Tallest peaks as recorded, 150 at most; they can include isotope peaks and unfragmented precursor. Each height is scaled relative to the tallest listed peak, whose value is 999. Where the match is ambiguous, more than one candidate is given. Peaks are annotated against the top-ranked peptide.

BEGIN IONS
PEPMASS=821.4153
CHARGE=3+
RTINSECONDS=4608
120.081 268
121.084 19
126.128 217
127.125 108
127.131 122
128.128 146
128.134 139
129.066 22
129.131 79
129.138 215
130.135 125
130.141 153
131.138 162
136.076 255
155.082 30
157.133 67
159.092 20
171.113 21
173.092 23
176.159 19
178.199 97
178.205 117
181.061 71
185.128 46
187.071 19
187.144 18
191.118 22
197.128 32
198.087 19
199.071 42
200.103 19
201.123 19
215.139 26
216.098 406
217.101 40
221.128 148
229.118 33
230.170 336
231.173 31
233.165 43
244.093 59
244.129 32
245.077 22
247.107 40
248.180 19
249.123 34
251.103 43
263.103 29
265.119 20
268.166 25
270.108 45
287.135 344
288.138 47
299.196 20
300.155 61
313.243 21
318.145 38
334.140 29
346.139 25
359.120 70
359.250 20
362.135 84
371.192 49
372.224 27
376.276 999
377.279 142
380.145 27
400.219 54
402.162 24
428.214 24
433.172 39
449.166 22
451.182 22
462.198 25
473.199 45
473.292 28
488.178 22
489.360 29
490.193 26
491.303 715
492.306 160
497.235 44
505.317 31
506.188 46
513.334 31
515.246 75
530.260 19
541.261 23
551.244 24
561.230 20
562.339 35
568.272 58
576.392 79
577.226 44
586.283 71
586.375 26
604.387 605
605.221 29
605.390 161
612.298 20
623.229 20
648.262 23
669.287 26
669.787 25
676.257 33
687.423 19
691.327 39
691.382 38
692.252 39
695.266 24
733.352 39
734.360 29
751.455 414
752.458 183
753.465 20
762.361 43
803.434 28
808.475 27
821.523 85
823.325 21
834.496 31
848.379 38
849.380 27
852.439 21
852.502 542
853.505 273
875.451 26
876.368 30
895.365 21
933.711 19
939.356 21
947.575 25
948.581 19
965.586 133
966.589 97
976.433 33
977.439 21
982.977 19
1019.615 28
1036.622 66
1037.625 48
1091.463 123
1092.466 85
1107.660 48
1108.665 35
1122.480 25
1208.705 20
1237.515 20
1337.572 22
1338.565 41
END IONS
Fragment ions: y1 376.276 | y2 491.303 | y3 604.387 | y4 751.455 | y5 852.502 | y6 965.586 | y7 1036.622 | y8 1107.660 | y9 1208.705 | b2 216.098 | b3 287.135 | b4 400.219 | b5 515.246 | b6 586.283 | b7 733.352 | b8 848.379 | b10 976.433 | b11 1091.463 | y1-NH3 359.250 | y2-H2O 473.292 | y3-H2O 586.375 | y5-H2O 834.496 | y6-H2O 947.575 | b2-H2O 198.087 | b2-NH3 199.071 | b3-NH3 270.108 | b5-H2O 497.235 | b6-H2O 568.272 | b13-H2O 1337.572 | a4 372.224 | internal GA 129.066 | internal TA-H2O 155.082 | internal AL-CO 157.133 | internal TA 173.092 | internal AL 185.128 | internal DA 187.071 | internal IT-CO 187.144 | internal IT-H2O 197.128 | internal QA 200.103 | internal LD-CO 201.123 | internal IT 215.139 | internal TF-CO 221.128 | internal LD 229.118 | internal DGA 244.093 | internal TAA 244.129 | internal YT-H2O 247.107 | internal TF 249.123 | internal FD 263.103 | internal YT 265.119 | internal ALD 300.155 | internal DAF 334.140 | internal DGAD 359.120 | internal DYT-H2O 362.135 | internal ALDA 371.192 | internal DYT 380.145 | internal QALD 428.214 | internal DAFD 449.166 | internal ADYT 451.182 | immonium F 120.081 | immonium Y 136.076 | intact tag 230.170 | reporter ion 126.128 | reporter ion 127.125 | reporter ion 127.131 | reporter ion 128.128 | reporter ion 128.134 | reporter ion 129.131 | reporter ion 129.138 | reporter ion 130.135 | reporter ion 130.141 | reporter ion 131.138 | immonium F 13C 121.084 | b2 13C 217.101 | intact tag 13C 231.173 | b3 13C 288.138 | y1 13C 377.279 | y2 13C 492.306 | y3 13C 605.390 | b7 13C 734.360 | y4 13C 752.458 | y4 13C2 753.465 | b8 13C 849.380 | y5 13C 853.505 | y6-H2O 13C 948.581 | y6 13C 966.589 | b10 13C 977.439 | y7 13C 1037.625 | b11 13C 1092.466 | y8 13C 1108.665
Peptide call: SQALDAFDGADYTAAITFLDK[TMT6plex]
Probability: 99%
PTMs: a TMT 6/10/11-plex tag on K21
Elemental formula: C108[13C]4H169N24[15N]O37
Theoretical neutral mass: 2461.2216 Da
Share of listed intensity explained: 83%
From protein: DnaJ homolog subfamily C member 3 (Dnajc3, Q91YW3)
Precursor neutral mass: 2461.224 Da
Order taken from the database: S1-Q2, G9-A10

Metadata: Organism(s): Mus musculus. Sample details: run type: fraction series; material: liver; genotype: Hlcs floxed; time: 24 h fasted; tmt mix: eGFP-injected control and iCre-injected Hlcs liver knockout; fraction: 13. Enzymatic digestion was performed using trypsin. Mass spectrometer: Orbitrap Fusion Lumos. Fragmentation method: HCD.